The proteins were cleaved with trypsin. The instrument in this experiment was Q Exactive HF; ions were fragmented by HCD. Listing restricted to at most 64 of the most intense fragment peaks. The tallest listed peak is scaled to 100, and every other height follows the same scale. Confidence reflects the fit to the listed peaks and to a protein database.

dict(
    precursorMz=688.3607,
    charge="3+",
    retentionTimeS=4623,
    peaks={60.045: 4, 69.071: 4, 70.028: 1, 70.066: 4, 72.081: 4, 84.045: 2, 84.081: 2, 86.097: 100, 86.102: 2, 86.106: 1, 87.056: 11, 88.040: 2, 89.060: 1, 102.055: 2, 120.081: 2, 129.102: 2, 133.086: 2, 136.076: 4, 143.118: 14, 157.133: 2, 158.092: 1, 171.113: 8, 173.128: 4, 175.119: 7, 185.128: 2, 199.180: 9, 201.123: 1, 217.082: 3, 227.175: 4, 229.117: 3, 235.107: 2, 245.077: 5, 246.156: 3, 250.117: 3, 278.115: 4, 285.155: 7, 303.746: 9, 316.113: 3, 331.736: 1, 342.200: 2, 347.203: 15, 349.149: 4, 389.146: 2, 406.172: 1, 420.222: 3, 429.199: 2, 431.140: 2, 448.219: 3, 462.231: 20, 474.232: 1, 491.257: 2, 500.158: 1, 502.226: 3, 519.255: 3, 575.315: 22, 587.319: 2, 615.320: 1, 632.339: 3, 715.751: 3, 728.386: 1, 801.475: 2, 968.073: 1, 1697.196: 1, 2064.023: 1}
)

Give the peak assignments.
175.119: y1+ +R, 246.156: y2+ +A, 347.203: y3+ +T, 462.231: y4+ +D, 575.315: y5+ +I, 801.475: y7+ +IL, 171.113: b2+ +GL, 285.155: b3+ +N, 448.219: b4+ +Y, 519.255: b5+ +A, 632.339: b6+ +L, 158.092: y1-NH3+, 502.226: b5-NH3+, 143.118: a2+, 420.222: a4+, 491.257: a5+, 157.133: internal AL-CO, 173.128: internal SI-CO, 185.128: internal AL, 199.180: internal LI-CO, 201.123: internal SI, 217.082: internal DT, 227.175: internal LI, 229.117: internal ID, 235.107: internal YA, 245.077: internal DE, 250.117: internal NY-CO, 278.115: internal NY, 316.113: internal DEA, 342.200: internal LID, 349.149: internal NYA, 429.199: internal IDEA, 431.140: internal DEAD, 60.045: imm S, 84.045: imm E-H2O, 86.097: imm L/I, 87.056: imm N, 88.040: imm D, 102.055: imm E, 136.076: imm Y

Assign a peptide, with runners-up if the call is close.
GLNYALIDEADSILIDTAR 0.99

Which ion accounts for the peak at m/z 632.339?
The peak at m/z 632.339 is the ion b6+, which here means the first 6 residues (GLNYAL), charge 1+.

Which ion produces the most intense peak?
The peak at m/z 86.097 is imm L/I: the immonium ion of leucine or isoleucine.

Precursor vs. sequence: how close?
The expected m/z is 688.3600, making the error +1.0 ppm.